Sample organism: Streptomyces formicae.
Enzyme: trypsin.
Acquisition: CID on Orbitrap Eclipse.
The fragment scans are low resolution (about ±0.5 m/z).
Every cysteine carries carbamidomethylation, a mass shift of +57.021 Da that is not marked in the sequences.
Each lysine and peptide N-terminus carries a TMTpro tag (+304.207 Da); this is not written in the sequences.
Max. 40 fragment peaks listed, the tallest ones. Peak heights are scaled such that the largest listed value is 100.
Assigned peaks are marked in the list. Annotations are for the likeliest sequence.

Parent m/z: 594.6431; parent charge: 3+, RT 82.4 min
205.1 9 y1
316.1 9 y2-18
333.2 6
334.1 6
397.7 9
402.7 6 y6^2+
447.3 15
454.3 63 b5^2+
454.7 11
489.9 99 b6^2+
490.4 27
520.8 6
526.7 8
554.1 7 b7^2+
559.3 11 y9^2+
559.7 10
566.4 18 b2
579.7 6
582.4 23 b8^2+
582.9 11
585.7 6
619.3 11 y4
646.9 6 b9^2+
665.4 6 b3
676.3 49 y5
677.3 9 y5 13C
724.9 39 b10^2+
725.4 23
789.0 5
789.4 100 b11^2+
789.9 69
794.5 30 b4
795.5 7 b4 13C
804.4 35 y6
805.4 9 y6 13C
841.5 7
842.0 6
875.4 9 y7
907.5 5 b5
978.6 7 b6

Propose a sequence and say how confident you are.
NFVELAQGEREW 0.99

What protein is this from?
Peptidyl-prolyl cis-trans isomerase (KY5_4089, A0A291QC88), residues 31 to 42.

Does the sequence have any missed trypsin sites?
The sequence shows 1: after R10.

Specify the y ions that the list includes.
y1, y4, y5, y6, y7 and y9.

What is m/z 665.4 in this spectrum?
m/z 665.4 = b3; the first 3 residues (NFV), charge 1+.